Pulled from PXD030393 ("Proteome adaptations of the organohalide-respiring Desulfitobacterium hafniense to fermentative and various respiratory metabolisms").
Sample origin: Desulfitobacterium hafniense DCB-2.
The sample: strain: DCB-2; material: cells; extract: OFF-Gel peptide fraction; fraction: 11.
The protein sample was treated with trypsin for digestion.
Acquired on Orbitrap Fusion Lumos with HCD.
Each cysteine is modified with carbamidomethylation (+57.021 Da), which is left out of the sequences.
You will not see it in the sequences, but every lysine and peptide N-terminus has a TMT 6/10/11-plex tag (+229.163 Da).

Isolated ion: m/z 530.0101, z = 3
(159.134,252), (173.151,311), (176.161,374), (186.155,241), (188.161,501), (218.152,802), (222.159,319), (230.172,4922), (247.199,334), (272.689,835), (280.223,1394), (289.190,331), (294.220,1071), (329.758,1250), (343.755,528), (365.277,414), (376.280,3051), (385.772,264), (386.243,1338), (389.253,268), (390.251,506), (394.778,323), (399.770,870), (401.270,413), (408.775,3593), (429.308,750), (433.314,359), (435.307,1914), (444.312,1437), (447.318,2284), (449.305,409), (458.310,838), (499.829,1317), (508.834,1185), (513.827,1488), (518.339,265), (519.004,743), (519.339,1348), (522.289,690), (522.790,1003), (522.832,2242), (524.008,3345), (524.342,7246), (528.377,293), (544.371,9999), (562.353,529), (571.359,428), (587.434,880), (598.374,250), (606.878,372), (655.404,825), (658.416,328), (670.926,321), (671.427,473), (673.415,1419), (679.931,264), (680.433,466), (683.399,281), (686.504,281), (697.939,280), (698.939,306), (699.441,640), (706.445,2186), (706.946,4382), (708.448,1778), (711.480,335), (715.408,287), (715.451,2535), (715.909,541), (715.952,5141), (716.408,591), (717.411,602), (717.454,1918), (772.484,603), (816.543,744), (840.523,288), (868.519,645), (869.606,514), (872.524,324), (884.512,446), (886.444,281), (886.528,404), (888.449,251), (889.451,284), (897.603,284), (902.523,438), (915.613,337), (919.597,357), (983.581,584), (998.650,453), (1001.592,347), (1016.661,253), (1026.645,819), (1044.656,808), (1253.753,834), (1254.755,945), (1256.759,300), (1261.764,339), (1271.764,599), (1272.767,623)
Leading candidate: no peptide assigned